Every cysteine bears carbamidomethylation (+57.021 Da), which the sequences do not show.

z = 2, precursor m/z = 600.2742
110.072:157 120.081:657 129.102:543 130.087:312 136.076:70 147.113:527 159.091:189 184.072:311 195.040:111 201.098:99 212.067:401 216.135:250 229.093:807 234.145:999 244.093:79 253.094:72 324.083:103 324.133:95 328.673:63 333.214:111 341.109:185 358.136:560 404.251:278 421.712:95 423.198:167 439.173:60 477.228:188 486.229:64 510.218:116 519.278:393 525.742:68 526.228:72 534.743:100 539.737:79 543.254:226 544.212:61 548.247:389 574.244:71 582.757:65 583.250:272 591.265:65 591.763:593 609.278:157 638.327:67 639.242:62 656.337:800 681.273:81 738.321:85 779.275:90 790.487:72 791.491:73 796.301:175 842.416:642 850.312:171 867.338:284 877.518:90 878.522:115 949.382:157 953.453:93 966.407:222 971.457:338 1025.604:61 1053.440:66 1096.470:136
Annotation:
Imm-H: 110.072
y(1)-H2O: 129.102
y(1)-NH3: 130.087
y(1): 147.113
Imm-W: 159.091
a(2): 201.098
b(2)-NH3: 212.067
y(2)-H2O: 216.135
b(2): 229.093
y(2): 234.145
internal NE: 244.093
internal HD: 253.094
internal HDA: 324.133
y(6) 2+: 328.673
y(3): 333.214
b(3)-NH3: 341.109
b(3): 358.136
y(4): 404.251
y(7) 2+: 421.712
internal HDAV: 423.198
internal WHD: 439.173
y(8)-H2O 2+: 477.228
y(8) 2+: 486.229
y(5): 519.278
y(9)-NH3 2+: 534.743
y(9) 2+: 543.254
b(4): 544.212
prec-H2O 2+: 591.265
prec-NH3 2+: 591.763
y(6)-H2O: 638.327
y(6): 656.337
b(5): 681.273
b(6)-NH3: 779.275
b(6): 796.301
y(7): 842.416
b(7)-NH3: 850.312
b(7): 867.338
b(8)-NH3: 949.382
y(8)-H2O: 953.453
b(8): 966.407
y(8): 971.457
b(9): 1053.440
What it could be: {"NNEWHDAVSK": "firm"}
Chemical formula: C51H74N16O18
Calculated mass: 1198.5367 Da
Precursor error: -2.4 ppm
Bonds covered: 9 of 9
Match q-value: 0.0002
Measured neutral mass: 1198.534 Da
Termini: one end was not made by the enzyme
Residues whose order the peaks leave open: none

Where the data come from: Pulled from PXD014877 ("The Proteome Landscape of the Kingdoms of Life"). Experimental condition: organism: Gallus gallus; fraction: high-pH fraction 7. The digest was prepared with trypsin. MS instrument: Q Exactive | fragmentation: HCD.